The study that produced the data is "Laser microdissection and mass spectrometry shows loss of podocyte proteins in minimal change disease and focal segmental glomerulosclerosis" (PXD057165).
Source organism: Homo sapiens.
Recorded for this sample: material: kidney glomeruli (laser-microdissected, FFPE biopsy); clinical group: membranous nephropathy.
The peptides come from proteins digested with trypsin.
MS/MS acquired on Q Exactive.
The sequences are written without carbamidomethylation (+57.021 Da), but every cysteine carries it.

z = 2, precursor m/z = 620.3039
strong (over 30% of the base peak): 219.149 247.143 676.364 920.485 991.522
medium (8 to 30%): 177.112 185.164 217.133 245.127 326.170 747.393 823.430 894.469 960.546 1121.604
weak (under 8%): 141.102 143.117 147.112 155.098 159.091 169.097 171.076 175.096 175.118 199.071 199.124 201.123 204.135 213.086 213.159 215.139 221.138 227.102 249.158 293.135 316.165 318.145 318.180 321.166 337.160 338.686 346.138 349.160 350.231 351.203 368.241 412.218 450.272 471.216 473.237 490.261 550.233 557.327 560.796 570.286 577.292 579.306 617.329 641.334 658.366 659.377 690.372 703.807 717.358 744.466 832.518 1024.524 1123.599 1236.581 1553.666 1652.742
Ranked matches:
* [Delta:H(2)C(2)]-DGFFGLSISDR (prob. 35%)
Precursor neutral mass: 1238.593 Da
Peak identities: y1 at 175.118, y4 at 490.261, y5 at 577.292, y6 at 690.372, y7 at 747.393, y8 at 894.469, b2 at 199.071, b3 at 346.138, b5 at 550.233, y4-NH3 at 473.237, a2 at 171.076, a3 at 318.145